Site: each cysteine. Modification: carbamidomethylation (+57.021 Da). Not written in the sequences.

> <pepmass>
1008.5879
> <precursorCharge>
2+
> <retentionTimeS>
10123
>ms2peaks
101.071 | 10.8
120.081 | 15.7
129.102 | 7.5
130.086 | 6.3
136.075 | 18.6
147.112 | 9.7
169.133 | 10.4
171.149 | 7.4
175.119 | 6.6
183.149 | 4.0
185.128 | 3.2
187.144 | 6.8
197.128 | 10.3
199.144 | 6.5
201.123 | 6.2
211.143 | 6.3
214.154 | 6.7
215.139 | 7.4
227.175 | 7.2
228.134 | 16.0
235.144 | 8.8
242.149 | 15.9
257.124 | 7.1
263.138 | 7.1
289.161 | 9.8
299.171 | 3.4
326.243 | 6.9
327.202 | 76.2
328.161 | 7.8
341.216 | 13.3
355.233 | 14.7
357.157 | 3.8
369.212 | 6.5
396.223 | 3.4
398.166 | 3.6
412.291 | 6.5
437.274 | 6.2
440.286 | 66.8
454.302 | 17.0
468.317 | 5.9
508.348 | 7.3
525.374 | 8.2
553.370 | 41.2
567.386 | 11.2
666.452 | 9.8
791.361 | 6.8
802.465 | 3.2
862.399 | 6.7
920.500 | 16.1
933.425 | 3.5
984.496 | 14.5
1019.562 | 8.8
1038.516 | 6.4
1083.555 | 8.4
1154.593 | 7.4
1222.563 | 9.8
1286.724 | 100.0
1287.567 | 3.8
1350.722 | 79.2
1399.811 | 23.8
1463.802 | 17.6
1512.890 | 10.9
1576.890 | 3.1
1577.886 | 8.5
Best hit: VVQIILPVAVPFIFTGM(ox)R (0.95)
Chemical formula: C97H158N22O22S | Calculated monoisotopic mass: 2015.1642 Da | Error: -1.5 ppm | Stretches of unproven order: P7-V8, P11-M17
Annotation: imm. Q (101.071); imm. F (120.081); internal PV-CO (169.133); a2 (171.149); y1 (175.119); internal LP-CO (183.149); internal PV (197.128); b2 (199.144); internal LP (211.143); internal QI-CO (214.154); internal II (227.175); internal VQ (228.134); internal QI (242.149); b3 (327.202); internal VQI (341.216); internal QII (355.233); a4 (412.291); b4 (440.286); internal VQII (454.302); internal QIIL (468.317); a5 (525.374); b5 (553.370); b6 (666.452); y8-CH4SO (920.500); y8 (984.496); y9-CH4SO (1019.562); y9 (1083.555); y10 (1154.593); y12-CH4SO (1286.724); y12 (1350.722); y13-CH4SO (1399.811); y13 (1463.802); y14-CH4SO (1512.890); y14 (1576.890)

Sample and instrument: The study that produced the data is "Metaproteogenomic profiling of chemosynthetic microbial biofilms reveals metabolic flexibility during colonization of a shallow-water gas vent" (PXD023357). The sample: organism: microbial mat metagenome (Epsilon- and Gammaproteobacteria); material: filamentous microbial biofilm; setting: shallow-water marine gas vent, about 3 m depth; extract: total protein, Laemmli buffer and urea, in-gel trypsin digest; method: label-free nanoLC-MS/MS, C18, Q Exactive HF, data-dependent acquisition. The peptides come from proteins digested with trypsin.